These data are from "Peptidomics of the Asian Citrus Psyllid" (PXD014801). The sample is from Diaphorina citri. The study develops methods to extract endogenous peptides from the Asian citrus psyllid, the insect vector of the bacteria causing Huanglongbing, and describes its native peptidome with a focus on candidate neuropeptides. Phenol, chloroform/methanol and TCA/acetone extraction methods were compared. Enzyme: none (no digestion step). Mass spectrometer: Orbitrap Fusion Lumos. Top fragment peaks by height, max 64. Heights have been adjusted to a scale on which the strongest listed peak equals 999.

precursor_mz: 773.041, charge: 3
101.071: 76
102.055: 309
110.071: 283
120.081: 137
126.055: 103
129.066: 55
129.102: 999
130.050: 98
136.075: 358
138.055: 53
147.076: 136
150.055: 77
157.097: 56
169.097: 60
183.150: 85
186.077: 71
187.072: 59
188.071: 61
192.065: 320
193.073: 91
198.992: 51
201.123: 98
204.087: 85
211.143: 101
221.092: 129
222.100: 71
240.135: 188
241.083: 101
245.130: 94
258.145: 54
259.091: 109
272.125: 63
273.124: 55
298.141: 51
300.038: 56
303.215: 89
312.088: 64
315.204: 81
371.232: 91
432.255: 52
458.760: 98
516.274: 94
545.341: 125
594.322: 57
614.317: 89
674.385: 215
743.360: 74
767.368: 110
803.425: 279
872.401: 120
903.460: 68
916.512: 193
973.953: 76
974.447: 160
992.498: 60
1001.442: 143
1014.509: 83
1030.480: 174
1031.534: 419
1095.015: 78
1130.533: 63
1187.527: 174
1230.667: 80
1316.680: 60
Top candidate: KELGGEEEEEGVDLEELERK
Certainty: confident
Chemical formula: C96H157N25O41
Monoisotopic mass: 2316.0969 Da
Share of listed intensity explained: 56%
Cleavages seen: 16 of 19
Order not shown by the fragments: G4-E6, R19-K20
Annotation: 129.102: y1-H2O, 1031.534: y8, 102.055: Imm-E, 803.425: y6, 674.385: y5, 916.512: y7, 240.135: b2-H2O, 1187.527: b11, 1030.480: y18++, 974.447: y17++ M+1, 1001.442: b9, 545.341: y4, 872.401: b8, 767.368: precursor-NH3+++, 458.760: y7++, 516.274: y8++, 371.232: b3, 303.215: y2, 614.317: b6, 1014.509: y8-NH3, 1095.015: y19++, 973.953: y17++, 743.360: b7, 272.125: int. GVD, 1316.680: y11, 594.322: y10++, 258.145: b2, 432.255: y3